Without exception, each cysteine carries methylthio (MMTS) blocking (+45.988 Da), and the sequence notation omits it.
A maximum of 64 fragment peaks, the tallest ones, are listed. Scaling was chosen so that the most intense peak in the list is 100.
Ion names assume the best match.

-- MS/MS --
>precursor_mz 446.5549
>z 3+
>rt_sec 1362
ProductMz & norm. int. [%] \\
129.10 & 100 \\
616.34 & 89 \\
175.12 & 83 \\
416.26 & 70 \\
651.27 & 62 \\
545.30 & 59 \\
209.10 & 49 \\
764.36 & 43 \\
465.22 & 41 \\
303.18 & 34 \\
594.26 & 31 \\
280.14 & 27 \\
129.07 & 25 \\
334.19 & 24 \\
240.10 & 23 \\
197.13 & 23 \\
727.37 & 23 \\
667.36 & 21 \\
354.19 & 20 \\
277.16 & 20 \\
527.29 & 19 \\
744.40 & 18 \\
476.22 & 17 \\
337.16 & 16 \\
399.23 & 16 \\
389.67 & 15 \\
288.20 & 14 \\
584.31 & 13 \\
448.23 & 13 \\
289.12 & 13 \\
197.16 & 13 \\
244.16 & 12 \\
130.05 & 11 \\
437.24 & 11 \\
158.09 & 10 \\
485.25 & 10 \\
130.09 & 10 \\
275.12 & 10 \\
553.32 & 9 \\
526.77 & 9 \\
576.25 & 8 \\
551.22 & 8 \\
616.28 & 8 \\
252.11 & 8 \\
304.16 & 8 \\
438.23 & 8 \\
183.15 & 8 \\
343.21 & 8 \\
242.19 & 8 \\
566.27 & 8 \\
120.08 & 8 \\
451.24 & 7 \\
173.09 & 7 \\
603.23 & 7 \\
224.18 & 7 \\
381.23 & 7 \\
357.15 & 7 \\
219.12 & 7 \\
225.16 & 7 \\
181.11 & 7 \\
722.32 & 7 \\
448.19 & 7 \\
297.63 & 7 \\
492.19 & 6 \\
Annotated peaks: 616.34 y5; 175.12 y1; 416.26 y3; 545.30 y4; 209.10 b2; 465.22 b5; 594.26 b6; 280.14 b3; 129.07 internal AG; 727.37 y6-NH3; 527.29 y4-H2O; 744.40 y6; 337.16 b4; 399.23 y3-NH3; 288.20 y2; 289.12 b6-NH3++; 158.09 y1-NH3; 576.25 b6-H2O; 566.27 a6; 181.11 a2; 722.32 b7; 448.19 b5-NH3; 297.63 b6++
Possible sequences:
1. AHAGQEQAEQLR [confident]
PTMs: none; Explained intensity: 50%; Cleavages seen: 10 of 11; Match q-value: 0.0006; Protein: Uncharacterized protein (AXG93_1862s1210, A0A176W837); Position in protein: 1598-1609; Measured neutral mass: 1336.643 Da

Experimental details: The sample under study is from Marchantia polymorpha. The proteins were cleaved with trypsin. Mass spectrometer Orbitrap Exploris 480, fragmentation HCD.